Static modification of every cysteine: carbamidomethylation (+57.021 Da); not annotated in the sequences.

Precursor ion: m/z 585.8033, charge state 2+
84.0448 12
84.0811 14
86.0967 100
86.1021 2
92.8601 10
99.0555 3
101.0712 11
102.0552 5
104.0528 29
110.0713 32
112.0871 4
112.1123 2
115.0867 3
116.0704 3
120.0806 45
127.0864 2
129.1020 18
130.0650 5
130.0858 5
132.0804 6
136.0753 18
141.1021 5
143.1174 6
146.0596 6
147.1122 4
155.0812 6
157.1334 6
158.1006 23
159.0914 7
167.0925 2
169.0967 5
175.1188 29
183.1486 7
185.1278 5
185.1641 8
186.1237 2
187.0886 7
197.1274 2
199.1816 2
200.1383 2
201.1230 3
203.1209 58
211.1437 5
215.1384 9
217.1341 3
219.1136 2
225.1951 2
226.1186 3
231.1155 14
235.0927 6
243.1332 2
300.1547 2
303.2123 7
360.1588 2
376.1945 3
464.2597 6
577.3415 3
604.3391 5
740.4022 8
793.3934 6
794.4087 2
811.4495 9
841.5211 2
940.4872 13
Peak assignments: y1 +R at 175.1188, y4 +AFA at 464.2597, y5 +L at 577.3415, y6 +Y at 740.4022, y7 +A at 811.4495, y8 +E at 940.4872, b2 +MV at 231.1155, b3 +E at 360.1588, y3-NH3 at 376.1945, y7-NH3 at 794.4087, a2 at 203.1209, LA-CO internal at 157.1334, LA internal at 185.1278, AF internal at 219.1136, VEA internal at 300.1547, imm(E-H2O) at 84.0448, imm(L/I) at 86.0967, imm(E) at 102.0552, imm(M) at 104.0528, imm(R-NH3) at 112.0871, imm(F) at 120.0806, imm(Y) at 136.0753
Candidate peptides:
1. MVEAYLAFAR, 99%
PTMs: none; Intensity explained: 59%; Cleavages seen: 6 of 9; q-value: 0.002; Residues whose order the peaks leave open: M1-V2, A7-A9

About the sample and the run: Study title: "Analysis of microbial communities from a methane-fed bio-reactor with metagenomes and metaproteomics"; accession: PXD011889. Urea lysis with sonication, reduction/alkylation, two-step trypsin digestion, high-pH reverse-phase fractionation pooled into four fractions; nanoLC (EASY-nLC 1000) C18 gradient, NSI, Q Exactive Plus data-dependent MS/MS (top 20). Sample conditions: organism: bioreactor microbial community (Methylocystis, Pseudoxanthomonas, Meiothermus); treatment: methane with selenate as electron acceptor. Proteolytic enzyme: trypsin. MS/MS on Q Exactive Plus, fragmentation by HCD.